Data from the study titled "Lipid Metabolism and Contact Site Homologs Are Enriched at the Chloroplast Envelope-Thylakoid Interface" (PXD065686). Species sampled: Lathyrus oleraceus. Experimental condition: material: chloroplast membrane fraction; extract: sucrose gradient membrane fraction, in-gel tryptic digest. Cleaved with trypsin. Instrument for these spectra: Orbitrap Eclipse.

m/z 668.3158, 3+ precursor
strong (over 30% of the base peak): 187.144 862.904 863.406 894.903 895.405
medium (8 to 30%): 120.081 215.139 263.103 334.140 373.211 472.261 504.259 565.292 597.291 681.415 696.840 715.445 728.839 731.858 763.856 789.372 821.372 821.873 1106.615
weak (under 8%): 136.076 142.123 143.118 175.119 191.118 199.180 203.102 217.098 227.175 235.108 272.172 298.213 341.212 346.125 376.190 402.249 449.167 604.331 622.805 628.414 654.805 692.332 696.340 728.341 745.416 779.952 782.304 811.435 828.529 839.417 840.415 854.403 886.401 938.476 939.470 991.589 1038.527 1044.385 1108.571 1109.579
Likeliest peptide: TIFDAFDADFDGM(ox)LRPR (very high)
Modifications: oxidation on M13
Formula: C89H131N23O28S
Calculated mass: 2001.9255 Da
Error: +0.1 ppm
Protein match: Mitochondrial Rho GTPase (KIW84_064048, A0A9D5A853)
Protein positions: 323-339
Measured neutral mass: 2001.926 Da
Residues whose order the peaks leave open: T1-I2, A8-D9, F10-D11, G12-R15
Matched peaks: Imm-F = 120.08 | y1 = 175.12 | a2 = 187.14 | b2 = 215.14 | int(FD-28) = 235.11 | int(FD) = 263.10 | y2 = 272.17 | int(FDA) = 334.14 | y6-64^2+ = 341.21 | y6^2+ = 373.21 | int(DAFD) = 449.17 | y8-64^2+ = 472.26 | y8^2+ = 504.26 | y10-64^2+ = 565.29 | y10^2+ = 597.29 | y11-64^2+ = 622.81 | y11^2+ = 654.81 | y6-64 = 681.42 | y12-64^2+ = 696.34 | y12-64^2+ isotope = 696.84 | y12^2+ = 728.34 | y12^2+ isotope = 728.84 | y13-64^2+ = 731.86 | y6 = 745.42 | y13^2+ = 763.86 | y14-64^2+ = 789.37 | y14^2+ = 821.37 | y14^2+ isotope = 821.87 | y15-64^2+ = 862.90 | y15-64^2+ isotope = 863.41 | y15^2+ = 894.90 | y15^2+ isotope = 895.41